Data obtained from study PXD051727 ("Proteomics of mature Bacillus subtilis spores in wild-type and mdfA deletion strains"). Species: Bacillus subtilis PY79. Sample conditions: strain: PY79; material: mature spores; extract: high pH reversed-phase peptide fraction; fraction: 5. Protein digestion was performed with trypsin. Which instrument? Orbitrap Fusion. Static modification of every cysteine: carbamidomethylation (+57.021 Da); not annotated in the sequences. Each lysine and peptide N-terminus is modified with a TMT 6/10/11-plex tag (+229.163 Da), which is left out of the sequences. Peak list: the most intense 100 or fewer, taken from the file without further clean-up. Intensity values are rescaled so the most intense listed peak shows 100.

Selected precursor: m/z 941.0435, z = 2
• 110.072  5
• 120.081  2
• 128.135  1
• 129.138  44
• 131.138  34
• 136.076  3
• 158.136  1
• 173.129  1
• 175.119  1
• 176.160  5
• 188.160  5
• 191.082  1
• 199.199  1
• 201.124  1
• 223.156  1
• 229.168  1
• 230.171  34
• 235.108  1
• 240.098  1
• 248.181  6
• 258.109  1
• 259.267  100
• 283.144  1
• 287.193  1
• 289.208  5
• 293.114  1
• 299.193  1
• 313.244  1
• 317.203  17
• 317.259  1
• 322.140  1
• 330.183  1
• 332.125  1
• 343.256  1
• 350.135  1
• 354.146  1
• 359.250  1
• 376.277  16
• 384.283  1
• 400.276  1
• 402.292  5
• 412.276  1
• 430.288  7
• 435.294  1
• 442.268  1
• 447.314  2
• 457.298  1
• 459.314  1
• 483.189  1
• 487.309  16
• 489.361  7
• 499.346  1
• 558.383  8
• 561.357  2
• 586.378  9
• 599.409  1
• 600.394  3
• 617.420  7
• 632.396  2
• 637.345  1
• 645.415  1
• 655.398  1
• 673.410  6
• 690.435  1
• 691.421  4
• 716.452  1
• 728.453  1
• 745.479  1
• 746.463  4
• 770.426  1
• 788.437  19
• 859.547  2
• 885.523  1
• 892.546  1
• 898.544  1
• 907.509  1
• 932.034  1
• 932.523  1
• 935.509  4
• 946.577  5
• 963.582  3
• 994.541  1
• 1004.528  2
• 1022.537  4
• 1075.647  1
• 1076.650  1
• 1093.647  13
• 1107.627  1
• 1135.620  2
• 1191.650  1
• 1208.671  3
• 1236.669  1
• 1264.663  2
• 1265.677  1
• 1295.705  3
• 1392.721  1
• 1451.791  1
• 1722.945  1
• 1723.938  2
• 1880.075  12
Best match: SIGVSN[Deamidated]FSLEQLK, probability 0.99
PTMs: deamidation on N6
Chemical formula: C79[13C]8H143N17[15N]2O26
Theoretical neutral mass: 1880.0661 Da
Mass error: +3.4 ppm
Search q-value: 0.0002
Source protein: Aldo-keto reductase IolS (iolS, P46336)
Residues the ladder does not order: none
Fragment ions: y1 +K (376.277), y2 +L (489.361), y3 +Q (617.420), y4 +E (746.463), y5 +L (859.547), y6 +S (946.577), y7 +F (1093.647), y8 +N[Deamidated] (1208.671), y9 +S (1295.705), y11 +GV (1451.791), b1 +S (317.203), b2 +I (430.288), b3 +G (487.309), b4 +V (586.378), b5 +S (673.410), b6 +N[Deamidated] (788.437), b7 +F (935.509), b8 +S (1022.537), b9 +L (1135.620), b10 +E (1264.663), b11 +Q (1392.721), y1-NH3 (359.250), y3-H2O (599.409), y3-NH3 (600.394), y4-H2O (728.453), y7-H2O (1075.647), y8-NH3 (1191.650), b2-H2O (412.276), b5-H2O (655.398), b6-H2O (770.426), b8-H2O (1004.528), a1 (289.208), a2 (402.292), a3 (459.314), a4 (558.383), a5 (645.415), a7 (907.509), a8 (994.541), a9 (1107.627), a10 (1236.669), p-H2O^2+ (932.034), p-NH3^2+ (932.523), int. SL-CO (173.129), int. SL (201.124), int. FS (235.108), int. EQ-H2O (240.098), int. EQ (258.109), int. SN[Deamidated]F-H2O (332.125), int. SN[Deamidated]F (350.135), imm(F) (120.081), intact tag (230.171), reporter ion (128.135), reporter ion (129.138), reporter ion (131.138), y7-H2O M+1 (1076.650), b10 M+1 (1265.677)